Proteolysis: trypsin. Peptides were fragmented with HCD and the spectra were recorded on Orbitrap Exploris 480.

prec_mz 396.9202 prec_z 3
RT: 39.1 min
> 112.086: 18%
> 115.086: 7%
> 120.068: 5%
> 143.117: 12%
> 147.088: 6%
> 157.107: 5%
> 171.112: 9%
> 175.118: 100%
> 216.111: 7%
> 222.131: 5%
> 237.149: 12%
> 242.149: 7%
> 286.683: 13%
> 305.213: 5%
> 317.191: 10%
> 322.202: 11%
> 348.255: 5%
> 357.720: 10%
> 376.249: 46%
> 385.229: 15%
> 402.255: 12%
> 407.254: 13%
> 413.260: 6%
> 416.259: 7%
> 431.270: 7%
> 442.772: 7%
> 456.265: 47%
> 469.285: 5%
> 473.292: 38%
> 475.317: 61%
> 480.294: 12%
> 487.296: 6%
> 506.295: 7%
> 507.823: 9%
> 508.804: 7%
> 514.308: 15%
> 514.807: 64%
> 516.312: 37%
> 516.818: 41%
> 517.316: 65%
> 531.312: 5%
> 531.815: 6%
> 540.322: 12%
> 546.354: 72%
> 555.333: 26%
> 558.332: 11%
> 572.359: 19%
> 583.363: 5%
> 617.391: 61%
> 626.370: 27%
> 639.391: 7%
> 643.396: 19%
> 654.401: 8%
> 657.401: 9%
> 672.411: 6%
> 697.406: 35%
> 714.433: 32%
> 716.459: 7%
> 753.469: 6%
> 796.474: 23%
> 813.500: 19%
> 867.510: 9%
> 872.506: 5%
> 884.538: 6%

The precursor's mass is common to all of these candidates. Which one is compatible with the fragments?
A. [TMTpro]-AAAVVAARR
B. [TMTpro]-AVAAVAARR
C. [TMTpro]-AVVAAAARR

Candidate B. Matched b and y ion counts: 12 for A, 18 for B and 12 for C.

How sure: 0.99
Fragment assignments: 112.086 (imm R-NH3) | 143.117 (internal-VA-CO) | 157.107 (y(1)-H2O) | 171.112 (internal-VA) | 175.118 (y(1)) | 237.149 (y(4)(2+)) | 242.149 (internal-VAA) | 286.683 (y(5)(2+)) | 305.213 (tag ion) | 322.202 (y(6)(2+)) | 348.255 (a(1)) | 357.720 (y(7)(2+)) | 376.249 (b(1)) | 385.229 (y(3)-NH3) | 402.255 (y(3)) | 407.254 (y(8)(2+)) | 456.265 (y(4)-NH3) | 473.292 (y(4)) | 475.317 (b(2)) | 507.823 (b(8)(2+)) | 546.354 (b(3)) | 555.333 (y(5)-NH3) | 572.359 (y(5)) | 617.391 (b(4)) | 626.370 (y(6)-NH3) | 643.396 (y(6)) | 697.406 (y(7)-NH3) | 714.433 (y(7)) | 716.459 (b(5)) | 796.474 (y(8)-NH3) | 813.500 (y(8))